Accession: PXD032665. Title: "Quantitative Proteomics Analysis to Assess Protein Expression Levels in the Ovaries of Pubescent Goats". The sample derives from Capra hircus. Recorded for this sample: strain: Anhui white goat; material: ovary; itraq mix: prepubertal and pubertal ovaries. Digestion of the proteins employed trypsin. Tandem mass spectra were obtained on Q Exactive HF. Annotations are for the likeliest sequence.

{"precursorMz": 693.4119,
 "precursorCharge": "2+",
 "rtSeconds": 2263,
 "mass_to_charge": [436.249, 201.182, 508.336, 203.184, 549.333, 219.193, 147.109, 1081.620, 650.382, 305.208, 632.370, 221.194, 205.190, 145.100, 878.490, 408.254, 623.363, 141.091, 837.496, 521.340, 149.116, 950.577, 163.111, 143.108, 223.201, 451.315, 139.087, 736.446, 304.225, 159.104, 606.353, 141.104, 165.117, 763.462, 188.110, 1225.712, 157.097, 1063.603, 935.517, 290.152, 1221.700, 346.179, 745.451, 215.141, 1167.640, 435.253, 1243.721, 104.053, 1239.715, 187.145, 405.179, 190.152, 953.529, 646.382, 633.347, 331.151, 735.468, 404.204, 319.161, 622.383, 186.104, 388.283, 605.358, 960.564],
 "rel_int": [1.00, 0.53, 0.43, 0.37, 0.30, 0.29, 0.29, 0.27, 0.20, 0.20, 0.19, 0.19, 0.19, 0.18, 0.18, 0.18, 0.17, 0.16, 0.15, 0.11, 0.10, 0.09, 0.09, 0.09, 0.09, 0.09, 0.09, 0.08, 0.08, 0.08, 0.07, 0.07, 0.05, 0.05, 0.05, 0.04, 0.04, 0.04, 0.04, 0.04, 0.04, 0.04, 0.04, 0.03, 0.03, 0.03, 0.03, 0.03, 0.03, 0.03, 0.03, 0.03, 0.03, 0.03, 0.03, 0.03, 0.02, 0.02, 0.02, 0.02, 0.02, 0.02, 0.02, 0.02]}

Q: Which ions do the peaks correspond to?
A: 436.249 is b_1, 508.336 is y_2, 549.333 is b_2, 650.382 is b_3, 305.208 is cleaved tag, 632.370 is b_3-H2O, 878.490 is b_5, 408.254 is a_1, 623.363 is y_3, 837.496 is y_5, 521.340 is a_2, 950.577 is y_6, 451.315 is y_1, 736.446 is y_4, 763.462 is b_4, 935.517 is b_6, 745.451 is b_4-H2O, 104.053 is Imm-M, 735.468 is a_4, 622.383 is a_3, 605.358 is y_3-H2O

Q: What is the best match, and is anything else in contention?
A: [iTRAQ8plex]-MITIDGK[iTRAQ8plex]
Confidence: confident

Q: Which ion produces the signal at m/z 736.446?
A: The peak at m/z 736.446 comes from y_4, that is, the last 4 residues (IDGK), charge 1+.

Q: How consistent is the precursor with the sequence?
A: The error is -8.4 ppm relative to the theoretical m/z of 693.4177.